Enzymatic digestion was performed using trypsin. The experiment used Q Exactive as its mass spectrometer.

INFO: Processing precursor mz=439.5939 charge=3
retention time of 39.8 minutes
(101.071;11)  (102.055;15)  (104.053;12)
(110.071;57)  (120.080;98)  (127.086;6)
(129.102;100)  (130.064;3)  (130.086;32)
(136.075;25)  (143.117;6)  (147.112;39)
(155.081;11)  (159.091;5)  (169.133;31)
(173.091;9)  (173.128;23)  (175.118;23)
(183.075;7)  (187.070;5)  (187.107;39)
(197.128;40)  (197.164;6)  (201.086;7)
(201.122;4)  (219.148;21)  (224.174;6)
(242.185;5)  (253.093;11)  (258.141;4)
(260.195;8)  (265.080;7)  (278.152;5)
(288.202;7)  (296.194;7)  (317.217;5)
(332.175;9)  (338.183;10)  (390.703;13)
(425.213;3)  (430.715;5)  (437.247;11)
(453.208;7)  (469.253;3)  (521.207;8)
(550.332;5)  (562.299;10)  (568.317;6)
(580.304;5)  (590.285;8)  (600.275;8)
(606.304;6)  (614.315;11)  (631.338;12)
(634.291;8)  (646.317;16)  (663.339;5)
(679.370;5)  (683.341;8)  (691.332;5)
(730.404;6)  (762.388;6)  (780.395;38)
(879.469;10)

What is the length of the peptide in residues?
Residues: 12.

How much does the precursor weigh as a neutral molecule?
1315.760 Da, from (m/z − 1.00728) × 3.

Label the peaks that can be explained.
110.071: immonium H, 129.102: y1-H2O+, 130.086: y1-NH3+, 147.112: y1+, 224.174: b2-H2O+, 242.185: b2+, 260.195: y2+, 296.194: int. PVV, 317.217: y3+, 390.703: y7++, 437.247: y4-NH3+, 521.207: int. PDNHG, 568.317: y5+, 634.291: int. PDNHGI, 683.341: y6+, 762.388: y7-H2O+, 780.395: y7+, 879.469: y8+

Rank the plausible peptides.
KLPVVPDNHGIK (prob. 0.99)

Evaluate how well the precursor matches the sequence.
The theoretical m/z is 439.5943, which gives an error of -1.0 ppm.